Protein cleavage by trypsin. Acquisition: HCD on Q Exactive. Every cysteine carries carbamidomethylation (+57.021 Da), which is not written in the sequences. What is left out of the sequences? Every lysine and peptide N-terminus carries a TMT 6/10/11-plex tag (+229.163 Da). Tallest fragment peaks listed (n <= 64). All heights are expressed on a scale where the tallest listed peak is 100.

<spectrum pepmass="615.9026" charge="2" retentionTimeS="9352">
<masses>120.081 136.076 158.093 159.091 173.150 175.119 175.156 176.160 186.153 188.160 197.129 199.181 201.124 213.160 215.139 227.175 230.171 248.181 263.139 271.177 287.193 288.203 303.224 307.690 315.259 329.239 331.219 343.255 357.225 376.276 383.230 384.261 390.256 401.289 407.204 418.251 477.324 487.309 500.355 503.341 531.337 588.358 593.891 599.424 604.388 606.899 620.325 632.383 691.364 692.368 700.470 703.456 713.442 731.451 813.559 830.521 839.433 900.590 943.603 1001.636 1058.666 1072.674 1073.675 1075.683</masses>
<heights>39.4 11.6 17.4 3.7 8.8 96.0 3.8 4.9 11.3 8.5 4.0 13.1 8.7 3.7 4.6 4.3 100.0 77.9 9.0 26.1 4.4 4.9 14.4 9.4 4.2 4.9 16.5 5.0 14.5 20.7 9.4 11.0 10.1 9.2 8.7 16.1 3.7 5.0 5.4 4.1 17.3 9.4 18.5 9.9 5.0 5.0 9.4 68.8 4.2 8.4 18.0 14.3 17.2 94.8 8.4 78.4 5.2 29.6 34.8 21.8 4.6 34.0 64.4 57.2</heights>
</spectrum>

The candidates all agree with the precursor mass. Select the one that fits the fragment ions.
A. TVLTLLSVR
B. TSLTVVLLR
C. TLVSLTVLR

Answer: B (TSLTVVLLR). Matched b and y ions per candidate: 3 for A, 15 for B and 5 for C.

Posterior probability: 99%
Fragment annotation: y1 at 175.119 | y2 at 288.203 | y3 at 401.289 | y4 at 500.355 | y5 at 599.424 | y6 at 700.470 | y7 at 813.559 | y8 at 900.590 | b1 at 331.219 | b2 at 418.251 | b3 at 531.337 | b4 at 632.383 | b5 at 731.451 | b6 at 830.521 | b7 at 943.603 | y1-NH3 at 158.093 | y2-NH3 at 271.177 | y3-NH3 at 384.261 | b5-H2O at 713.442 | a1 at 303.224 | a2 at 390.256 | a3 at 503.341 | a4 at 604.388 | a5 at 703.456 | p-H2O++ at 606.899 | internal-LT-H2O at 197.129 | internal-LL-CO at 199.181 | internal-SL at 201.124 | internal-VL at 213.160 | internal-LT at 215.139 | internal-LL at 227.175 | whole tag at 230.171